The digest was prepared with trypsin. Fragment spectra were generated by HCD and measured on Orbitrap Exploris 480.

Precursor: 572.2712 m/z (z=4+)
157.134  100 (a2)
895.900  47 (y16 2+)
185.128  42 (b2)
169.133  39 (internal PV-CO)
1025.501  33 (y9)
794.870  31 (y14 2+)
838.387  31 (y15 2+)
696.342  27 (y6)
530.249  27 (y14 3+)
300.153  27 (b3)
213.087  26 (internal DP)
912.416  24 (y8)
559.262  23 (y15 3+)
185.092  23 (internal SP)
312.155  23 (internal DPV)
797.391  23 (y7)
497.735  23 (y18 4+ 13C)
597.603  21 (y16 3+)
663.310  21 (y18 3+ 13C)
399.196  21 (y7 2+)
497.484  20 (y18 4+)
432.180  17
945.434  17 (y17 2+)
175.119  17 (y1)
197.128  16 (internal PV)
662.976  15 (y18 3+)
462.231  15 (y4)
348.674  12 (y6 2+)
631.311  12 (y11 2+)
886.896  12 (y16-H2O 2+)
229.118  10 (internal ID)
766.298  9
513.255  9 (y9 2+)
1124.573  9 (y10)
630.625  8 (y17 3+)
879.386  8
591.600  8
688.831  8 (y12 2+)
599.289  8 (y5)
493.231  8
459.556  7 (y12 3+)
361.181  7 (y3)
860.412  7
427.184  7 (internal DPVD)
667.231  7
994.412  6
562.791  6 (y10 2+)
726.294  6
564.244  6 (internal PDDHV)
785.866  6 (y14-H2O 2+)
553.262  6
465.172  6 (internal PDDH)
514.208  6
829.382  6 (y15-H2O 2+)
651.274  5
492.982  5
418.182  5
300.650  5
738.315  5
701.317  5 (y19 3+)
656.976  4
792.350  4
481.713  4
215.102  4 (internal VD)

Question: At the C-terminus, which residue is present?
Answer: Arginine (R)

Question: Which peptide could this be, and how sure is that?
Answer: AIDPVDSPDDHVIDTPHTADR - confident, 99%